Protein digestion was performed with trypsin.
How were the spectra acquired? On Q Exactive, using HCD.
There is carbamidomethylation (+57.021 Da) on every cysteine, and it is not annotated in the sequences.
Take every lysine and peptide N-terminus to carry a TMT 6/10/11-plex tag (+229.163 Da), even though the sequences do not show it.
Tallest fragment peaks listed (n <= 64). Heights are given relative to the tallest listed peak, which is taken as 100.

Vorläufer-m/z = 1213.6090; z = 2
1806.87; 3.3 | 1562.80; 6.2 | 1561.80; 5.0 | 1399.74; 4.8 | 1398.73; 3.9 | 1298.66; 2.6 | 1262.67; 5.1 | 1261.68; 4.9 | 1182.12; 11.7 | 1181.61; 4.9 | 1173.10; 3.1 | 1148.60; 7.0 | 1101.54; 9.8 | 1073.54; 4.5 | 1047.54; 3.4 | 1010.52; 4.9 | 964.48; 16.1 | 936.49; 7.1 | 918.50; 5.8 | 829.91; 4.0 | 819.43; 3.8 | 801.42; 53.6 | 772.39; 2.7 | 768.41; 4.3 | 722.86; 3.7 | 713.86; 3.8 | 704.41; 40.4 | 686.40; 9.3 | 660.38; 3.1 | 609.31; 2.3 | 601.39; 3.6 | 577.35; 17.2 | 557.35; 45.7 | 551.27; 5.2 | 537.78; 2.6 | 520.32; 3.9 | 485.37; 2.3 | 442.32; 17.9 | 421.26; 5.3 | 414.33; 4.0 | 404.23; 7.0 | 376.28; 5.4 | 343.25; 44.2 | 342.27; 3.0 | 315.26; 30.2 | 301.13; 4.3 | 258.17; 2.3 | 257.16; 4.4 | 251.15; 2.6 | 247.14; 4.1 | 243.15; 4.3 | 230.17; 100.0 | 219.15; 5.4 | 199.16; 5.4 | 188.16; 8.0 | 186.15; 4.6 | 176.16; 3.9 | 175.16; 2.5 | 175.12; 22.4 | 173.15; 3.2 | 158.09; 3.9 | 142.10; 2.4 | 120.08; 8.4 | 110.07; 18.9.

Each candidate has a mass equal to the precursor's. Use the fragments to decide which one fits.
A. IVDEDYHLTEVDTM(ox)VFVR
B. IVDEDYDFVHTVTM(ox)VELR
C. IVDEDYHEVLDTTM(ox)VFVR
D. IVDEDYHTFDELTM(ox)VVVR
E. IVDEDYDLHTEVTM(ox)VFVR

A, peptide IVDEDYHLTEVDTM(ox)VFVR.

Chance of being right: 0.99
Identified fragments:
imm H	110.07
imm F	120.08
y1-NH3	158.09
y1	175.12
int. VF-CO	219.15
whole tag	230.17
int. VF	247.14
int. HL	251.15
y2-NH3	257.16
int. YH	301.13
a1	315.26
b1	343.25
y3-NH3	404.23
a2	414.33
y3	421.26
b2	442.32
y4	520.32
b3	557.35
b4	686.40
y6-CH4SO	704.41
b10-H2O++	713.86
b10++	722.86
y6	768.41
b11++	772.39
b5	801.42
y7-CH4SO	819.43
b12++	829.91
y8-CH4SO	918.50
a6	936.49
b6	964.48
y9-CH4SO	1047.54
a7	1073.54
b7	1101.54
y10-CH4SO	1148.60
precursor-CH4SO++	1181.61
precursor-CH4SO++ isotope	1182.12
y11-CH4SO	1261.68
y11-CH4SO isotope	1262.67
y12-CH4SO	1398.73
y12-CH4SO isotope	1399.74
y13-CH4SO	1561.80
y13-CH4SO isotope	1562.80